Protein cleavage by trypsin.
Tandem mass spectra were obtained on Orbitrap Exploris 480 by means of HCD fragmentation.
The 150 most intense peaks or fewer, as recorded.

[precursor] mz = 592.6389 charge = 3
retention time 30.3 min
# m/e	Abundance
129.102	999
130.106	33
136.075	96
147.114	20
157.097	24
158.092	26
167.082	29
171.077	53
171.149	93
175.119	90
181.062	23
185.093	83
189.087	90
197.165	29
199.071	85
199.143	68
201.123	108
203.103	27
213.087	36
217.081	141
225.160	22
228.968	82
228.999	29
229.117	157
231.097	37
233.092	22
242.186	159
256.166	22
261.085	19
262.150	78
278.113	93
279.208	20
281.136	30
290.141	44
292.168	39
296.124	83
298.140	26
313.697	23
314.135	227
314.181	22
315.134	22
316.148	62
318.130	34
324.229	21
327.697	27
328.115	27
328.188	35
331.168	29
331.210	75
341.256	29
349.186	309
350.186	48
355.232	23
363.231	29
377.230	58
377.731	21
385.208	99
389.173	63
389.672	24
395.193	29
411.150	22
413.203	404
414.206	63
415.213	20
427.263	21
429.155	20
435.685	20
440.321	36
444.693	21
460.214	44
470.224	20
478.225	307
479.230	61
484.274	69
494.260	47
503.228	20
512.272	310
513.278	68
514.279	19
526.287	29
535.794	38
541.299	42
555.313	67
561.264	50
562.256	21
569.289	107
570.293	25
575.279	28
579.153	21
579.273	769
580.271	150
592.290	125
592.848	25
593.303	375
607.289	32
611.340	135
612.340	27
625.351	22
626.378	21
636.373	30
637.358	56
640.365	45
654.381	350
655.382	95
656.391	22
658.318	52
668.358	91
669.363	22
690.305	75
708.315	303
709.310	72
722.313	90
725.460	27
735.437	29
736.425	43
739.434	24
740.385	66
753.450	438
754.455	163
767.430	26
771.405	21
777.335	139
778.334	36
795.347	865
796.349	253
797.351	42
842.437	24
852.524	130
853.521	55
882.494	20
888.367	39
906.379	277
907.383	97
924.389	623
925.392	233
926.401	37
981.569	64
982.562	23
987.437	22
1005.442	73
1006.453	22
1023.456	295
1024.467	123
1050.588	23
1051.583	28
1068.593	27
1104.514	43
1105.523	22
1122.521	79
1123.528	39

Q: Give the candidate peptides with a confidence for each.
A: LKPSEVVVESETESSR
Posterior probability: 0.98

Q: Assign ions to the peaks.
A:
y7+: 795.347
y5+: 579.273
y8+: 924.389
b7+: 753.450
int PSEV: 413.203
b6+: 654.381
int PSEVV: 512.272
y3+: 349.186
y4+: 478.225
y6+: 708.315
y9+: 1023.456
y8-H2O+: 906.379
y7+ iso1: 796.349
y8+ iso1: 925.392
int PSE: 314.135
b7+ iso1: 754.455
b2+: 242.186
int EV: 229.117
y5+ iso1: 580.271
int SE: 217.081
y7-H2O+: 777.335
int PSEVVV: 611.340
b8+: 852.524
y9+ iso1: 1024.467
int EV-CO: 201.123
y8-H2O+ iso1: 907.383
b6+ iso1: 655.382
int VV-CO: 171.149
y1+: 175.119
int SE-CO: 189.087
int SE-H2O: 199.071
int PSE-H2O: 296.124
int PS: 185.093
y10+: 1122.521
y2+: 262.150
y6-H2O+: 690.305
y9-H2O+: 1005.442
int PSEVV iso1: 513.278
int VV: 199.143
b5+: 555.313
b9+: 981.569
y7-H2O++: 389.173
int PSEV iso1: 414.206
int SEV: 316.148
y4+ iso1: 479.230
b7++: 377.230
b6-NH3+: 637.358
b8+ iso1: 853.521
y5-H2O+: 561.264
y3+ iso1: 350.186
y5++: 290.141
y4-H2O+: 460.214
y10-H2O+: 1104.514
b7-NH3+: 736.425
y7+ iso2: 797.351
y10+ iso1: 1123.528
int ET: 231.097
y8+ iso2: 926.401
y7-H2O+ iso1: 778.334
int ET-H2O: 213.087
int EVV: 328.188
int SET: 318.130
b6-H2O+: 636.373
y5-H2O++: 281.136
int PS-H2O: 167.082
b7-H2O+: 735.437
b10-NH3++: 526.287
b10-H2O+ iso1: 1051.583
int PSEVVV iso1: 612.340
int ET-CO: 203.103
b6++: 327.697
a7+: 725.460
b10+: 1068.593
y1-NH3+: 158.092
int SEV-H2O: 298.140
int PS-CO: 157.097
y7-H2O++ iso1: 389.672
b10-H2O+: 1050.588
b2-NH3+: 225.160
b6+ iso2: 656.391
y9-H2O+ iso1: 1006.453
y10-H2O+ iso1: 1105.523
b7++ iso1: 377.731
int PSEV iso2: 415.213
y9-H2O++: 503.228
int PSEVV iso2: 514.279

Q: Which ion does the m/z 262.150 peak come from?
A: Assignment for m/z 262.150: y2+, i.e. the last 2 residues (SR), charge 1+.